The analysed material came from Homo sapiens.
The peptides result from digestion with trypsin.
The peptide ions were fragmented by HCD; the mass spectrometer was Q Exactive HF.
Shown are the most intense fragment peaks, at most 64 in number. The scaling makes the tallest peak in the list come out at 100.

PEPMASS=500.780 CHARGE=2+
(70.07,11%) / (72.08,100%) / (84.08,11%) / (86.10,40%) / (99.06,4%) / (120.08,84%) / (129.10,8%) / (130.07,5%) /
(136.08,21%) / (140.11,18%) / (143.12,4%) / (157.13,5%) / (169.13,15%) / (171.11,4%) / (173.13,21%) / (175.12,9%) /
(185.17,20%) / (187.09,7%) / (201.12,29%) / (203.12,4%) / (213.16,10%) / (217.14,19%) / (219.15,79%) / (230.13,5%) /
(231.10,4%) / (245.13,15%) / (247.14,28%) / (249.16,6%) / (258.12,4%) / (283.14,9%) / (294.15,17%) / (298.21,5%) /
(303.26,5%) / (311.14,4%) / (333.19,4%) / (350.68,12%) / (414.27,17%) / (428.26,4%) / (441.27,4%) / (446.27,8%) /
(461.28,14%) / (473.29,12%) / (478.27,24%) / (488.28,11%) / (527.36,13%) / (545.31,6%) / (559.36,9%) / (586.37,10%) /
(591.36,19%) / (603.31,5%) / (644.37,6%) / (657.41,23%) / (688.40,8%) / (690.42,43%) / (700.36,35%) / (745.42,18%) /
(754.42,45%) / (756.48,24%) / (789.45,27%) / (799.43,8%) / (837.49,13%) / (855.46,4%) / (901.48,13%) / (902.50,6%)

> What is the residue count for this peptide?
It contains 7 residues.

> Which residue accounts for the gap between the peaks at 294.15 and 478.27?
The spacing of 184.12 matches lysine (K) with propionylation, whose residue mass is 184.12.

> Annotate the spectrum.
294.15: y2, 478.27: y3, 591.36: y4, 754.42: y5, 901.48: y6, 247.14: b2, 129.10: y1-H2O, 414.27: y3-CH4SO, 527.36: y4-CH4SO, 690.42: y5-CH4SO, 837.49: y6-CH4SO, 219.15: a2, 283.14: int(FY-CO), 298.21: int(LK(prop)), 311.14: int(FY), 461.28: int(YLK(prop)), 72.08: immonium V, 84.08: immonium K-NH3, 86.10: immonium L/I, 120.08: immonium F, 136.08: immonium Y

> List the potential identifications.
VFYLK(prop)M(ox)K - strong

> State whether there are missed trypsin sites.
None.

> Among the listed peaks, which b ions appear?
b2.